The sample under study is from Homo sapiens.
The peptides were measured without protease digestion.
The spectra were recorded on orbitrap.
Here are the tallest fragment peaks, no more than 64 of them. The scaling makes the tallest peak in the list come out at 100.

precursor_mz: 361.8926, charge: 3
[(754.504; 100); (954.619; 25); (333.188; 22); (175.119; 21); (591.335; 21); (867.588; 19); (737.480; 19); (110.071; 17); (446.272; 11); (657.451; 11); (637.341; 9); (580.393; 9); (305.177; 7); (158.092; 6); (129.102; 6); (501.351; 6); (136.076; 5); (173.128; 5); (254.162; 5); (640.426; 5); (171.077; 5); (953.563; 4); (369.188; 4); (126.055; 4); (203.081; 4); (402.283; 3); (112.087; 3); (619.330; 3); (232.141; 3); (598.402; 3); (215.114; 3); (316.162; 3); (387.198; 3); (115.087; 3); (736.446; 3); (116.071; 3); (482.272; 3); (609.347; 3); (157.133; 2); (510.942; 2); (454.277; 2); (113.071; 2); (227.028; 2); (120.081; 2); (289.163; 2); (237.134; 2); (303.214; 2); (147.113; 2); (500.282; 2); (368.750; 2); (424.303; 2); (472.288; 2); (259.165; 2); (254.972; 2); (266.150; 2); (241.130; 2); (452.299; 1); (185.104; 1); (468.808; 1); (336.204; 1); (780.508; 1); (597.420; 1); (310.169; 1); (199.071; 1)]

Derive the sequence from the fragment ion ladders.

The precursor at m/z 361.8926 with charge 3+ has a neutral mass of 1082.656 Da.

y-ion series, C-terminus onward, starting at 19.018 (water plus a proton):
y1 175.119: +156.101 = R
y2 303.214: +128.095 = K
y3 402.283: +99.069 = V
y4 501.351: +99.068 = V
y5 657.451: +156.100 = R
y6 754.504: +97.053 = P
y7 867.588: +113.084 = L/I
y8 954.619: +87.031 = S
What is left from the last y ion to MH+: 129.04 = E

For the matched peptide, ESLPRVVKR, the calculated mass is 1082.656 Da. Telling L from I takes more than these masses.

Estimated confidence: 0.99
Ion assignments:
y1+ 175.119
y2+ 303.214
y3+ 402.283
y4+ 501.351
y5+ 657.451
y6+ 754.504
y7+ 867.588
y8+ 954.619
y1-NH3+ 158.092
y5-NH3+ 640.426
y6-NH3+ 737.480
y8-H2O++ 468.808
b2-H2O+ 199.071
b6-NH3++ 333.188
b8-H2O++ 446.272
int(PR) 254.162
int(PRVV) 452.299
int(SLPR) 454.277
int(PRVVK) 580.393
imm. R-NH3 112.087
Probable co-eluting peptide: ETRLHITGR (3+), giving y2+ 232.141, b3+ 387.198, b4+ 500.282, b5+ 637.341, y8+ 953.563